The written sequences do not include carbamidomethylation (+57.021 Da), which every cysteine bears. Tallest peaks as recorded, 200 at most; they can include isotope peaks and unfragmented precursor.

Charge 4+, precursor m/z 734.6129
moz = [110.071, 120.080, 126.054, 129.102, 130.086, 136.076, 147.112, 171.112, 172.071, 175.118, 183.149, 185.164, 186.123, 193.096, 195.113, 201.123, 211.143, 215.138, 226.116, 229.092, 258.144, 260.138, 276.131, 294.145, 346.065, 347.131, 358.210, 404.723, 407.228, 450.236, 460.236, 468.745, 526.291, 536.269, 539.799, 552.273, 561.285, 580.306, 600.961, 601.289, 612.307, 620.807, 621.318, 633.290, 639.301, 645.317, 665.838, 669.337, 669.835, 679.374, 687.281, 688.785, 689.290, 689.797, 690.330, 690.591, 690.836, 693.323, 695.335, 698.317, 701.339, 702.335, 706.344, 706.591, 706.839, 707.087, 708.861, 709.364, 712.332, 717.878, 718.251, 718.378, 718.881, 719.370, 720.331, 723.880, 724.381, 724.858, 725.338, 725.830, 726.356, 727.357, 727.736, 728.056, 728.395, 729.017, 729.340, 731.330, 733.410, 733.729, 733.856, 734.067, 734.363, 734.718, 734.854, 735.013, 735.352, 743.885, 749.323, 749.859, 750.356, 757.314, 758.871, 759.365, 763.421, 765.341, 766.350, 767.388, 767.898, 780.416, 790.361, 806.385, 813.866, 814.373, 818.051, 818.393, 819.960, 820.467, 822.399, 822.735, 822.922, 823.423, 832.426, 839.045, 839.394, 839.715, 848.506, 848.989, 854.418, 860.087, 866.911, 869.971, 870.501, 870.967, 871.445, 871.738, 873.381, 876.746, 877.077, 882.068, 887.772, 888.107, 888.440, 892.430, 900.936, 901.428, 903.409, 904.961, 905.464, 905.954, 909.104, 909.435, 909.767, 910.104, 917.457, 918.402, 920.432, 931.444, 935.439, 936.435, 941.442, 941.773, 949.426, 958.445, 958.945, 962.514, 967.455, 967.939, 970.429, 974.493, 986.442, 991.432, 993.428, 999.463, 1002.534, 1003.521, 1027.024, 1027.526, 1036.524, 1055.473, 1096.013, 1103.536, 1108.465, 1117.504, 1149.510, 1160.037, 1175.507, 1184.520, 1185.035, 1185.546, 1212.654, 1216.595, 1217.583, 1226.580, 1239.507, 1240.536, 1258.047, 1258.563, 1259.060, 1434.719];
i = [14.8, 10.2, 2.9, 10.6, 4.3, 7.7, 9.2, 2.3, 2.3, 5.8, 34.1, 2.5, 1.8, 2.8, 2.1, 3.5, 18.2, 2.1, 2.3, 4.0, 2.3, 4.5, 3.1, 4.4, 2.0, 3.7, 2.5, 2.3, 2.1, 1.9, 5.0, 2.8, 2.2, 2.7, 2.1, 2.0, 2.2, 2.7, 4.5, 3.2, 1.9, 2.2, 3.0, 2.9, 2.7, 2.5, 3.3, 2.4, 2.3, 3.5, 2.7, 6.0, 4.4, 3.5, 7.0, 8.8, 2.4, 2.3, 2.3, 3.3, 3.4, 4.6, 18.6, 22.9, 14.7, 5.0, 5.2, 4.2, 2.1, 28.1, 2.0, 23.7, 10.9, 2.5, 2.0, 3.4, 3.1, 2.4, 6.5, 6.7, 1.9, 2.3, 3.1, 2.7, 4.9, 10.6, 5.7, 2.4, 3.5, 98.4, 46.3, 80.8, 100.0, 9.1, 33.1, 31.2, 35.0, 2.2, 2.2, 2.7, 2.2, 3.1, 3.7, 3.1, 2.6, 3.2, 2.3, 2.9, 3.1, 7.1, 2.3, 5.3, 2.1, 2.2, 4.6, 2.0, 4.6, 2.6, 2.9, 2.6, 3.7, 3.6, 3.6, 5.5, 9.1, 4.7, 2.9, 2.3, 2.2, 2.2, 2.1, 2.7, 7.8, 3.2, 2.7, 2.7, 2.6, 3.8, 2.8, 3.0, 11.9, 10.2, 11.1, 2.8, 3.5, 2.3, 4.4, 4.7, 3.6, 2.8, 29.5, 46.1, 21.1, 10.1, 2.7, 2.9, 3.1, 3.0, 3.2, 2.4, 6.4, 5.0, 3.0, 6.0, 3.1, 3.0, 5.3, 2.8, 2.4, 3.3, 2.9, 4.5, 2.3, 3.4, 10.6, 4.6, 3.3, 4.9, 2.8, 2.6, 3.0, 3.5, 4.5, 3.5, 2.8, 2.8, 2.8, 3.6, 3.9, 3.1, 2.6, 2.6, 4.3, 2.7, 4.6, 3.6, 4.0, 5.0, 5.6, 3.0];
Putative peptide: LPPIFAGNKEELIHHMDEVNDELM(ox)K
P(correct): 99%
Other candidates: nothing close
Modified residues: oxidation on M24; Precursor error: -1.0 ppm; Share of listed intensity explained: 22%; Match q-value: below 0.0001; Source protein: Epidermal growth factor receptor kinase substrate 8-like protein 2 (Eps8l2, Q99K30); Position in protein: 578-602; Taxon: Mus musculus; Neutral mass: 2934.422 Da; Residues whose order the peaks leave open: A6-K9, E10-L12, N20-D21
Peak identities: [(110.071, "immonium H"), (120.080, "immonium F"), (129.102, "y1-H2O"), (130.086, "y1-NH3"), (147.112, "y1"), (183.149, "a2"), (211.143, "b2"), (276.131, "int(FAG)"), (294.145, "y2"), (358.210, "int(PIF)"), (407.228, "y3"), (536.269, "y4"), (633.290, "y5-H2O"), (688.785, "y11^2"), (689.290, "y11^2+i"), (689.797, "y11^2+2i"), (701.339, "y6-CH4SO"), (757.314, "y12^2"), (765.341, "y6"), (766.350, "y6+i"), (780.416, "b14^2"), (813.866, "y13^2"), (814.373, "y13^2+i"), (839.045, "y21^3"), (876.746, "y22^3"), (877.077, "y22^3+i"), (909.104, "y23^3"), (909.435, "y23^3+i"), (909.767, "y23^3+2i"), (910.104, "y23^3+3i"), (941.442, "y24^3"), (941.773, "y24^3+i"), (993.428, "y8"), (999.463, "y16^2"), (1027.526, "b18-H2O^2"), (1036.524, "b18^2"), (1108.465, "y9"), (1184.520, "y20^2"), (1239.507, "y10")]

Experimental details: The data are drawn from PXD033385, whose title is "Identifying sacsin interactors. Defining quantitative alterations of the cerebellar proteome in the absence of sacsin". The study covers Homo sapiens and Mus musculus. Conditions of this sample: strain: C57BL/6; material: cerebellum; genotype: Sacs knockout; extract: whole tissue lysate (8 M urea); method: Orbitrap Exploris 480. Enzymatic digestion was performed using trypsin. Peptide fragmentation: HCD.